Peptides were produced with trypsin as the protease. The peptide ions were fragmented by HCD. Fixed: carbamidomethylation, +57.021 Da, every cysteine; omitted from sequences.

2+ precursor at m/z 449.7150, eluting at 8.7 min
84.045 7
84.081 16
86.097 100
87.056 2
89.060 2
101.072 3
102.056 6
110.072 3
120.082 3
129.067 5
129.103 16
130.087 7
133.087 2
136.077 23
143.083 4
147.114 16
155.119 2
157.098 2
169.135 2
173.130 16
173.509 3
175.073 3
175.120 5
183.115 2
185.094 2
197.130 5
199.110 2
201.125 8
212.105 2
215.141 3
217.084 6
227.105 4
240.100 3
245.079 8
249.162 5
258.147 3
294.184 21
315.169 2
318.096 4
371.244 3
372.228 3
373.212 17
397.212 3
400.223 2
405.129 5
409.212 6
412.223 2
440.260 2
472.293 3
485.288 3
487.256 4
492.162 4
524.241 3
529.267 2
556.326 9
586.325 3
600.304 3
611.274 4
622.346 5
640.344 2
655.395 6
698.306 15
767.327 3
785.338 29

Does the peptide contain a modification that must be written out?
No, there is none to report.

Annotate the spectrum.
y1 (147.11), y2 (294.18), y3 (409.21), y4 (524.24), y5 (611.27), y6 (698.31), y7 (785.34), b2 (201.13), y1-H2O (129.10), y1-NH3 (130.09), y7-H2O (767.33), b2-H2O (183.12), a2 (173.13), internal-SS (175.07), internal-SDD (318.10), internal-SSDD (405.13), immonium K-NH3 (84.08), immonium L/I (86.10), immonium F (120.08)

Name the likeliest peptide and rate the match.
ISSSDDFK, 0.99